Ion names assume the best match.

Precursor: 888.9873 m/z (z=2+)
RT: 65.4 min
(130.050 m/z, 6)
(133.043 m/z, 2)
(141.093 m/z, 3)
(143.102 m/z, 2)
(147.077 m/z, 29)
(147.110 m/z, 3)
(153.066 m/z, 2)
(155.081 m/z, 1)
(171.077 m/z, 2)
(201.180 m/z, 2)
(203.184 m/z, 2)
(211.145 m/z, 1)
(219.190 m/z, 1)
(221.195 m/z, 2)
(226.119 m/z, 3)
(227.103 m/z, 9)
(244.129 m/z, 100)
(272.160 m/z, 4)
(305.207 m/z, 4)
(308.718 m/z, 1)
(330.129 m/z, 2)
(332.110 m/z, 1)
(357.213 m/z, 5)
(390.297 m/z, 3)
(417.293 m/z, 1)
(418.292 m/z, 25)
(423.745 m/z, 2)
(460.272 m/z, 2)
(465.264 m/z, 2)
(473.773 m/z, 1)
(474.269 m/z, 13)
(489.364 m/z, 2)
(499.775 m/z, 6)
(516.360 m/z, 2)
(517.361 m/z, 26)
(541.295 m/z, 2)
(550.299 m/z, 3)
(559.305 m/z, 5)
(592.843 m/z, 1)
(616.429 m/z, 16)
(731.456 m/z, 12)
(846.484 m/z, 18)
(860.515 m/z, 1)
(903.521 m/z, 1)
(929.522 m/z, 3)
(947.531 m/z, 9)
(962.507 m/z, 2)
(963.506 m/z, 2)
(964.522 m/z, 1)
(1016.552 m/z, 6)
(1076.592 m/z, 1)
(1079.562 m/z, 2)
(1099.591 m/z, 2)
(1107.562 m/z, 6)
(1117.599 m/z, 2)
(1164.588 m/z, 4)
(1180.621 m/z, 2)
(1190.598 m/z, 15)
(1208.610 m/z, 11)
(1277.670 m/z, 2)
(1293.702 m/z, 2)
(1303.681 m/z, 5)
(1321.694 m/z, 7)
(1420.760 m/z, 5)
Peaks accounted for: y1-NH3 at 130.050 | imm. C(cam) at 133.043 | y1 at 147.077 | int IP at 211.145 | y2-H2O at 226.119 | y2-NH3 at 227.103 | y2 at 244.129 | int VDD at 330.129 | int DDT at 332.110 | y3 at 357.213 | a1 at 390.297 | b1 at 418.292 | a2 at 489.364 | b2 at 517.361 | b3 at 616.429 | b4 at 731.456 | b5 at 846.484 | b6-H2O at 929.522 | b6 at 947.531 | a7 at 1079.562 | b7 at 1107.562 | a8 at 1180.621 | b8-H2O at 1190.598 | b8 at 1208.610 | a9 at 1293.702 | b9-H2O at 1303.681 | b9 at 1321.694 | b10 at 1420.760
Plausible peptides:
1) (itraq8)-LVVDDTC(cam)TLVIPQ - 0.99
Theoretical neutral mass: 1775.9646 Da | Intensity explained: 78% | Cleavages seen: 12 of 12 | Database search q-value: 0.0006 | Specificity: one end was not made by the enzyme | Order not shown by the fragments: none

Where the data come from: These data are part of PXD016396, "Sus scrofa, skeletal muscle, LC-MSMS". Derived from Sus scrofa domesticus. Recorded for this sample: run type: fraction series; strain: Duroc x Landrace x Large White crossbred; material: longissimus dorsi skeletal muscle; multiplexed diets: control (1.31% lysine), lysine deficiency (0.83% lysine), lysine rescue, pooled reference; fraction: 14. Digestion of the proteins employed trypsin. The spectra come from Orbitrap Fusion, and fragmentation was by HCD.